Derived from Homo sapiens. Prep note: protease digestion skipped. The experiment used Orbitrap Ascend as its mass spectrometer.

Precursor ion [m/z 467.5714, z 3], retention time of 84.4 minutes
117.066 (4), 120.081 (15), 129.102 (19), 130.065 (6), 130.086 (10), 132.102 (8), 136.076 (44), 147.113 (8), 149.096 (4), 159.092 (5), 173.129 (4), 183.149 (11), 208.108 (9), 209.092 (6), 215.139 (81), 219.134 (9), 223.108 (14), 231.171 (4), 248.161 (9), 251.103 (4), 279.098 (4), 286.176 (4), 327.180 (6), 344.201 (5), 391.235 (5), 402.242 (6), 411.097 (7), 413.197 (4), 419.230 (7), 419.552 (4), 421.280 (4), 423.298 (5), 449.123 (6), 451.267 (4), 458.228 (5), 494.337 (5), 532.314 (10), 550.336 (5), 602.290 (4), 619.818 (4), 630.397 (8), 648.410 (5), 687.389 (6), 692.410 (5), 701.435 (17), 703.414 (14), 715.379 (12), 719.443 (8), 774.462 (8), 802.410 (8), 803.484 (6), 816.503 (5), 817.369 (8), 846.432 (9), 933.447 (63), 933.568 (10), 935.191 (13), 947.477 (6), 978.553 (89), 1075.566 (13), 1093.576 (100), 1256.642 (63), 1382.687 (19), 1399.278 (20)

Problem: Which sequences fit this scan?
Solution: GSYDGFARIWTK (very high, 99%)

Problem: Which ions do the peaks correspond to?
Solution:
117.07,a2
120.08,Imm-F
129.10,y1-H2O
130.09,y1-NH3
136.08,Imm-Y
147.11,y1
159.09,Imm-W
223.11,int(SY-CO)
248.16,y2
251.10,int(SY)
279.10,int(YD)
419.55,y10+++
619.82,y10-H2O++
774.46,y6
978.55,y8
1075.57,y9-H2O
1093.58,y9
1256.64,y10